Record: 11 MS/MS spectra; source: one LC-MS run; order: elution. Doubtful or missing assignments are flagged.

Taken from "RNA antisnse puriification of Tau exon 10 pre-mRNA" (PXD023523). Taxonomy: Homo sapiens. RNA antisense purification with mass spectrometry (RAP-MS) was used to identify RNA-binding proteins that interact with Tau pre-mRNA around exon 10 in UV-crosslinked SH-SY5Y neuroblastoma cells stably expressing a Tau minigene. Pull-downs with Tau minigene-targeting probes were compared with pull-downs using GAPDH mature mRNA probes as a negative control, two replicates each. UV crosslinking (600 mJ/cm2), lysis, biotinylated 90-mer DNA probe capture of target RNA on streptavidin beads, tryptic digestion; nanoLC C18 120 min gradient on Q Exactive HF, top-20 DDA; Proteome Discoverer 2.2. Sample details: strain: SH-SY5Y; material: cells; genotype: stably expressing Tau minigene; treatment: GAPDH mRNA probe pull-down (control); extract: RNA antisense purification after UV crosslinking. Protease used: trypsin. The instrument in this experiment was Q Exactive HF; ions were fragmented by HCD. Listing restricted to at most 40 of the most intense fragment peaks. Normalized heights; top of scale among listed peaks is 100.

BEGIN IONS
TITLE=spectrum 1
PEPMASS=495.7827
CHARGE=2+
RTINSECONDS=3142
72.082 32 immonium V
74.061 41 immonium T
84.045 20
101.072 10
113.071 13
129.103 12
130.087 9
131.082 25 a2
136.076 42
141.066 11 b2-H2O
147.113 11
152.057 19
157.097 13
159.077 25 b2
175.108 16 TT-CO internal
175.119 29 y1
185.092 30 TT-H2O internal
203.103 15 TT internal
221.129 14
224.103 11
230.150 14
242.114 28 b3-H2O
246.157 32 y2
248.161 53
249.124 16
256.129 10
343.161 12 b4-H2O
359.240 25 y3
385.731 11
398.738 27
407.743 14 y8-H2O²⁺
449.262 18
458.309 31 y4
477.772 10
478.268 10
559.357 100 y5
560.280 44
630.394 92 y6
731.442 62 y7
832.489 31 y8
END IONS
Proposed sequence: GTTTATVLAR
Reliability: firm, 99%
Other contenders: none found

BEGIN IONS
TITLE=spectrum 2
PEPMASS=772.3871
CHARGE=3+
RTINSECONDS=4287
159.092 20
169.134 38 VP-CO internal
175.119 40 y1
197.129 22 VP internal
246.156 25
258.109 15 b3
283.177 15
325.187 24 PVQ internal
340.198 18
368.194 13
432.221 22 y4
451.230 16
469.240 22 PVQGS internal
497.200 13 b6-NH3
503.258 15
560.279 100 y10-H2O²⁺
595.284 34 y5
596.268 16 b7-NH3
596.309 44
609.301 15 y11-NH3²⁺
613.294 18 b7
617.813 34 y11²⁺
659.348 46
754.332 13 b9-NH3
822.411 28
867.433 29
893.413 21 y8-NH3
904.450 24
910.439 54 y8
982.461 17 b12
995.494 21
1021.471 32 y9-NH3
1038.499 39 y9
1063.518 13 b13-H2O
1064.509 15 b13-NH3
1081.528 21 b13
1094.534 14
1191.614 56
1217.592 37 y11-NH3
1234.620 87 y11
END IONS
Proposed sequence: GAEAANVTGPGGVPVQGSK[Carbamyl]YAADR
Reliability: tentative, 40%
Other contenders: anything else, tentative, 60%

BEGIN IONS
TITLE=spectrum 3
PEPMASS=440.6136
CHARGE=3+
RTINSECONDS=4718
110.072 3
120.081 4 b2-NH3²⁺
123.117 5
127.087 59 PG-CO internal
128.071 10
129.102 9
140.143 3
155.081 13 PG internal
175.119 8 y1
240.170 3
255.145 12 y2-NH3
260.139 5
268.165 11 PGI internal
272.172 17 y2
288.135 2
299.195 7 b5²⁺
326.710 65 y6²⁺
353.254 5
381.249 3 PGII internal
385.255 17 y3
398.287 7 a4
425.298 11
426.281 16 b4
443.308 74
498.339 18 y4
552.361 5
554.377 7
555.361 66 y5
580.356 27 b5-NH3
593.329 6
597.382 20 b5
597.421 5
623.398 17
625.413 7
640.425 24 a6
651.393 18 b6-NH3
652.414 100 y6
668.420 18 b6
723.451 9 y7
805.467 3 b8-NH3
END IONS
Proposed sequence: RVGLK[Carbamyl]APGIIPR
Reliability: good, 85%
Other contenders: anything else, speculative, 15%

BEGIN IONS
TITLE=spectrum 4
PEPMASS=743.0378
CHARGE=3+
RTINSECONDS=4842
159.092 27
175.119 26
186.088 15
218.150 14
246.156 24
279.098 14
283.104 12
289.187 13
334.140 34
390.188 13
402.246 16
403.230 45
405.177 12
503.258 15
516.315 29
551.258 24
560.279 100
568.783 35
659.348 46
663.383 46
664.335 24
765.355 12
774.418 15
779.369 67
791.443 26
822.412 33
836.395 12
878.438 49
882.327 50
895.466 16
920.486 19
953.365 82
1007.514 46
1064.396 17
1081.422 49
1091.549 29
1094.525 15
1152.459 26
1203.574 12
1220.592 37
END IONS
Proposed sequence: none found

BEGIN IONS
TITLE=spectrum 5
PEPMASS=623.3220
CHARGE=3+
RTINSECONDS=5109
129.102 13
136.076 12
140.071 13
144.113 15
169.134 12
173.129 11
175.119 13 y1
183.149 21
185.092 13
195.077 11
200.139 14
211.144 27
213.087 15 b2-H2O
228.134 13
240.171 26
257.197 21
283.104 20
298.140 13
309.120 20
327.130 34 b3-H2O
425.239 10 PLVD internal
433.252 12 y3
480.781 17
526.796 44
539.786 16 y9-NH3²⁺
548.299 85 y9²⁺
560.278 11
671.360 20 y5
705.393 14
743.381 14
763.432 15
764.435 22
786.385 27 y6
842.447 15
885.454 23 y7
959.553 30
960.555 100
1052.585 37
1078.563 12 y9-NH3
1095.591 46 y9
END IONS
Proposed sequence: ETNLDSLPLVDTHSK[Carbamyl]R
Reliability: tentative, 40%
Other contenders: anything else, tentative, 60%

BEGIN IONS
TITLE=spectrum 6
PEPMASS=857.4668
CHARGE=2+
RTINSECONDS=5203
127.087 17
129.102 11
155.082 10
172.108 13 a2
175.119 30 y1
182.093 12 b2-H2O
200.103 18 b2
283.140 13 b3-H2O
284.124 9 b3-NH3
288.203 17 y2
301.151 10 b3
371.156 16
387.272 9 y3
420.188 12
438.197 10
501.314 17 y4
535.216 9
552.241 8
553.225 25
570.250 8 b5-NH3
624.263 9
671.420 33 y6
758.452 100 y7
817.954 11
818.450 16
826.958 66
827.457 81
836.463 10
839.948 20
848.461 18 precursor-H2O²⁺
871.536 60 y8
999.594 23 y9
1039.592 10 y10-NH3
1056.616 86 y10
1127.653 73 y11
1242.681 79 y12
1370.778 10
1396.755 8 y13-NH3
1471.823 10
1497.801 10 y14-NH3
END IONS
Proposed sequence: QATK[Carbamyl]DAGQISGLNVLR
Reliability: good, 90%
Other contenders: none found

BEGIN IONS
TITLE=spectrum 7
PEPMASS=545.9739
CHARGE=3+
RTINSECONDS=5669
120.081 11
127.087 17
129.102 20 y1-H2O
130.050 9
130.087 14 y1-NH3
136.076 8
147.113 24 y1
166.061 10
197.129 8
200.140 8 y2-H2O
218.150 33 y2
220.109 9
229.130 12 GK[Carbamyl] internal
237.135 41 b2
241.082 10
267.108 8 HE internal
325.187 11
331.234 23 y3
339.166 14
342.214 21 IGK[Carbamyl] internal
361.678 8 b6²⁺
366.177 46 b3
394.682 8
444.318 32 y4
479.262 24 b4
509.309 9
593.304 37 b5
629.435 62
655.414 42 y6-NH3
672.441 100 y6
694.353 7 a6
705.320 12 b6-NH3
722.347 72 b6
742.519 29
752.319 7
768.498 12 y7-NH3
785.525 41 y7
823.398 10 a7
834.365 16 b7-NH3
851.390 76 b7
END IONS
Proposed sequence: VHELNEEIGK[Carbamyl]LLAK
Reliability: good, 90%
Other contenders: none found

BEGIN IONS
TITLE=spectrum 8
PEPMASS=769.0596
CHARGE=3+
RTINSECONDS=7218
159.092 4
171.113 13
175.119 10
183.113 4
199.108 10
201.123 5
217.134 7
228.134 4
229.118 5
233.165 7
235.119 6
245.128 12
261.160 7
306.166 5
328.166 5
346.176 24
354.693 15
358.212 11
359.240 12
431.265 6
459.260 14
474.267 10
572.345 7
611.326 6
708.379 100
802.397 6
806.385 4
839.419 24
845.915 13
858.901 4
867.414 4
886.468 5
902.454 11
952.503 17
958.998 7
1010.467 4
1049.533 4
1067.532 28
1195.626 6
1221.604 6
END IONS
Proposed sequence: unknown

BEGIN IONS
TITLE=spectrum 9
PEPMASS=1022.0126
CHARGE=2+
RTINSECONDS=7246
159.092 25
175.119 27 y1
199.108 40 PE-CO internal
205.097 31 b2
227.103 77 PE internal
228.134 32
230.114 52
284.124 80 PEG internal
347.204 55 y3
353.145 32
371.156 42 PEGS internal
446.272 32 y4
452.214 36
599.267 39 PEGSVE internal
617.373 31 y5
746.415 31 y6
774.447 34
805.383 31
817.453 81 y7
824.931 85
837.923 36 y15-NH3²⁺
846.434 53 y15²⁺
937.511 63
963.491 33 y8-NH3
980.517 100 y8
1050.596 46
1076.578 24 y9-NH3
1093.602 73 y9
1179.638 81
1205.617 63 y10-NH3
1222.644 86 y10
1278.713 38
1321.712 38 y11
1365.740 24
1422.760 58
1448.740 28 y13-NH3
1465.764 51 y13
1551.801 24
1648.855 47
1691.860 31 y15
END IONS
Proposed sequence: FGFPEGSVELYAEK[Carbamyl]VATR
Reliability: good, 90%
Other contenders: none found

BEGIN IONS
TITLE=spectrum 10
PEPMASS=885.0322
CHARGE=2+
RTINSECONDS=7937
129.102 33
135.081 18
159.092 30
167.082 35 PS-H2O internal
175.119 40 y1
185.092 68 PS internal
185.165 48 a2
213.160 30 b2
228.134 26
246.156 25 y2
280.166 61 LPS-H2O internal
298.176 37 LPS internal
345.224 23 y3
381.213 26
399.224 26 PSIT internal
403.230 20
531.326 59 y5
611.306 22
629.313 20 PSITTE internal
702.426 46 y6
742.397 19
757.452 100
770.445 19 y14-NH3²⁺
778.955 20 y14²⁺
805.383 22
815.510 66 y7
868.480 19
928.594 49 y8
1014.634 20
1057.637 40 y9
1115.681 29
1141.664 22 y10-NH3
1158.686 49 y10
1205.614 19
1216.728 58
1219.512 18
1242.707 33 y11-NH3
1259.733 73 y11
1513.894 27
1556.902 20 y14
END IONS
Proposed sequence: VLPSITTEILK[Carbamyl]SVVAR
Reliability: good, 90%
Other contenders: none found

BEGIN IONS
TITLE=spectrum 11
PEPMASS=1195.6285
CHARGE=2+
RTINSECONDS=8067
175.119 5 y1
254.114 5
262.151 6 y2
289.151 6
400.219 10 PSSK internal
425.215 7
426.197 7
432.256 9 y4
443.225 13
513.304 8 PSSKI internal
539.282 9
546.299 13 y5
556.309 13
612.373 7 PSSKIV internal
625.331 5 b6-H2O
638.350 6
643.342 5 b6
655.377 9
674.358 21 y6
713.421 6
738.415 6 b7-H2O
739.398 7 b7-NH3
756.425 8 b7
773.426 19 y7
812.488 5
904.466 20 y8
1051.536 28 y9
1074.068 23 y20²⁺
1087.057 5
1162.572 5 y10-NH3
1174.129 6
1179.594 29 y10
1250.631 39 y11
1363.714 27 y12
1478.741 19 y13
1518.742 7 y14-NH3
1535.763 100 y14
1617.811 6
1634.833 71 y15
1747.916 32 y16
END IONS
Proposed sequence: [Carbamyl]-VTPSSKIVGDLAQFMVQNGLSR
Reliability: fair, 65%
Other contenders: VTPSSK[Carbamyl]IVGDLAQFMVQNGLSR, speculative, 25%